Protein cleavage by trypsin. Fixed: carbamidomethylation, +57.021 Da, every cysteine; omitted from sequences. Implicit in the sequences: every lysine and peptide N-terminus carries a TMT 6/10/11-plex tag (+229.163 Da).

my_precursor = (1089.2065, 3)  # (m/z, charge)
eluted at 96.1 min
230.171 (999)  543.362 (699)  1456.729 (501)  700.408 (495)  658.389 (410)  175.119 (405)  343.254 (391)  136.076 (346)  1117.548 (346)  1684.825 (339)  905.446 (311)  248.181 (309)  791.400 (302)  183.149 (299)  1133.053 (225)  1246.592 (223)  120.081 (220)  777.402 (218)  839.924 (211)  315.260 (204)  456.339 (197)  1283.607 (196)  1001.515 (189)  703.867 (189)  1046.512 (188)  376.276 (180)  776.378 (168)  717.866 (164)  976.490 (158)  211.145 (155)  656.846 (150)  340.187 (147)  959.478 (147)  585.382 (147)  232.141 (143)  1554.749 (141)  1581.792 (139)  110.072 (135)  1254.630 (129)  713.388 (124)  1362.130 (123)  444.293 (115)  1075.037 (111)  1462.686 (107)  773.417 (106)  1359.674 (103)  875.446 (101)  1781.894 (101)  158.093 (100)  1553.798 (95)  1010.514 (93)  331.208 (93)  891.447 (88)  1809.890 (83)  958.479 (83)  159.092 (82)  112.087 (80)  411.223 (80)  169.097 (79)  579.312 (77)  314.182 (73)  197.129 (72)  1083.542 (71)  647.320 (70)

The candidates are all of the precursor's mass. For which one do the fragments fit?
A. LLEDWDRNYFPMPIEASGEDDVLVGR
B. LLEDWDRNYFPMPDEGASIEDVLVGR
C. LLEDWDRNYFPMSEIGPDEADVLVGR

Result: A, LLEDWDRNYFPMPIEASGEDDVLVGR.

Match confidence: 99%
Peak annotations:
intact tag 230.171
y(5) 543.362
y(14) 1456.729
b(4) 700.408
y(6) 658.389
y(1) 175.119
b(1) 343.254
Y immonium 136.076
y(11) 1117.548
y(16) 1684.825
b(12)^2 905.446
b(10)^2 791.400
internal PI-28 183.149
y(20)^2 1133.053
y(12) 1246.592
F immonium 120.081
b(11)^2 839.924
a(1) 315.260
b(2) 456.339
y(22)^2 1283.607
b(6) 1001.515
y(10) 1046.512
b(9)^2 717.866
internal PI 211.145
internal PIE 340.187
y(9) 959.478
b(3) 585.382
y(2) 232.141
b(10) 1581.792
b(8)-17 1254.630
b(21)^2 1362.130
y(4) 444.293
b(15)^2 1075.037
y(7) 773.417
y(13) 1359.674
a(12) 1781.894
y(1)-17 158.093
a(10) 1553.798
b(14)^2 1010.514
y(3) 331.208
b(12) 1809.890
W immonium 159.092
R-17 immonium 112.087
internal PIEA 411.223
b(7)^2 579.312
y(3)-17 314.182
p-17^3 1083.542